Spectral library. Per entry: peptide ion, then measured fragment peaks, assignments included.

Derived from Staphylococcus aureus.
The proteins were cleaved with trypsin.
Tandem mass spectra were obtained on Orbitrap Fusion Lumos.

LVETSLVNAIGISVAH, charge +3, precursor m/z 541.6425
110.071 40 H immonium
143.117 23 int. IG-CO
156.076 314 y1
158.092 40 int. NA-CO
171.113 24 int. IG
185.164 315 a2
186.087 46 int. NA
201.123 32 int. SL
209.102 25 y2-H2O
213.159 166 b2
213.181 21
214.118 56 int. VN
227.113 317 y2
240.133 50 int. GIS-H2O
258.144 48 int. GIS
282.180 30
284.160 37
299.170 27 int. NAI
300.117 42
326.182 63 y3
339.203 67
342.203 24 b3
353.218 31
357.212 22 int. GISV
371.719 29
385.208 23
395.196 25
400.255 36
410.239 32
413.211 298 y4
413.273 24
428.250 29
431.215 38 int. ETSL
494.260 41
508.277 22
512.271 143 b5-H2O
524.309 23
526.296 111 y5
530.283 64 b5
544.298 21
565.305 48 y6-H2O
566.318 23
580.336 29
583.319 999 y6
586.319 41
607.340 26
611.339 26
625.355 158 b6-H2O
629.344 21
643.366 180 b6
696.403 261 y7
715.364 56
724.423 42 b7-H2O
742.435 84 b7
767.442 107 y8
828.466 26
838.469 38 b8-H2O
856.471 114 b8
864.476 29
881.485 162 y9
910.500 27 b9-NH3
927.514 225 b9
980.557 29 y10
1277.378 31
Estimated confidence: 99%

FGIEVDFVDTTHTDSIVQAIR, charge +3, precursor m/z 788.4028
110.071 135 H immonium
120.080 698 F immonium
129.102 82
136.075 155
143.118 109
147.112 180
171.113 104
175.118 84 y1
183.148 80
200.140 97
201.123 201
205.097 155 b2
211.144 94
215.139 113
228.136 83
233.164 837
243.134 131
246.181 121
261.129 89
261.159 260
263.103 100
263.141 73
343.163 73
357.249 999
359.879 77
362.172 96 int. VDF
376.186 624
390.172 124
470.336 273
487.296 90 y4
505.195 96
519.277 101
570.311 140 y10++
586.362 105 y5
601.322 112
610.378 82
618.287 133
671.378 113
699.405 198
729.376 165
732.322 123
778.404 141 y14++
786.483 216 y7
812.489 196
844.946 174
845.461 130
901.505 255 y8
906.404 161
909.967 137
941.531 250
950.492 124
958.998 239 y17++
1002.549 474 y9
1024.009 223
1024.556 352
1088.567 579
1139.607 488 y10
1201.649 160
1240.665 519 y11
1252.678 683
1316.683 601
1341.716 201 y12
1456.748 388 y13
1817.924 581 y16
Estimated confidence: 99%

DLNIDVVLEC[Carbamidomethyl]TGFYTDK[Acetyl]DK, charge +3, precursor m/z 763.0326
120.080 206 F immonium
126.091 86 K(ac)-NH3 immonium
129.102 39 y1-H2O
133.043 101 C(cam) immonium
136.076 144 Y immonium
177.102 48
185.165 75 int. VL-CO
187.108 62 int. DV-CO
201.123 637 a2
213.160 70 int. VL
215.103 88 int. DV
215.139 40 int. LE-CO
228.135 130 int. LN
229.118 298 b2
243.134 78 int. LE
262.086 44 int. C[Carbamidomethyl]T
262.140 60 y2
286.141 53 int. DK[Acetyl]
314.172 136 int. DVV
328.188 63 int. IDV
342.204 42 int. VLE
343.163 578 b3
399.271 115
427.253 70
432.247 303 y3
442.231 93 int. NIDV
443.224 39
456.248 103 b4
502.220 52 int. TDK[Acetyl]D
541.300 68
547.276 330 y4
550.257 47 y9-NH3++
554.255 67 b5-NH3
556.300 41
557.263 60
571.275 100 b5
648.326 664 y5
653.320 114 b6-NH3
665.289 56
670.347 242 b6
752.390 92 b7-NH3
769.415 170 b7
793.376 47 y6-H2O
811.391 943 y6
882.508 48 b8
958.464 393 y7
997.480 39 y8-H2O
1015.484 999 y8
1015.693 40
1017.467 48
1098.520 55 y9-H2O
1116.535 590 y9
1150.514 81
1167.555 56
1258.540 44 y10-H2O
1259.530 59 y10-NH3
1276.569 400 y10
1278.554 57
1387.584 65 y11-H2O
1388.601 73 y11-NH3
1405.612 262 y11
1518.702 87 y12
1519.693 112 y12 isotope
1617.798 61
Estimated confidence: 90%

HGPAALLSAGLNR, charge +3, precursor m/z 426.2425
110.071 50 H immonium
120.081 21
131.081 59 int. SA-CO
136.076 38
143.118 23 int. GL-CO
158.092 21 y1-NH3
159.076 37 int. SA
171.113 16 int. GL
173.129 13 int. LS-CO
175.119 99 y1
178.270 12
183.112 15 int. LS-H2O
195.088 56 b2
199.182 14
201.123 19 int. LS
207.113 26
216.098 26 int. SAG
226.117 21 int. GPA
240.135 36 int. PAA
255.108 35
257.161 15
269.161 22
272.136 90 y2-NH3
289.163 41 y2
297.155 25 int. GPAA
308.172 18
353.218 34 int. PAAL
363.179 68 b4
365.210 20 b8-H2O++
382.248 21
385.220 16 y3-NH3
402.247 58 y3
406.220 94 a5
410.242 34
414.215 19
416.200 26
434.215 578 b5
442.240 44 y4-NH3
459.268 613 y4
502.275 28
513.282 25 y5-NH3
519.304 199 a6
529.289 83 b6-H2O
530.304 370 y5
547.201 30
547.299 872 b6
599.324 40 y6-H2O
600.312 39 y6-NH3
617.337 999 y6
627.319 21
632.383 20
642.373 27 b7-H2O
660.383 111 b7
712.414 46 y7-H2O
713.401 30 y7-NH3
729.409 51 b8-H2O
730.417 192 y7
825.488 22 y8-H2O
956.181 20
Estimated confidence: 99%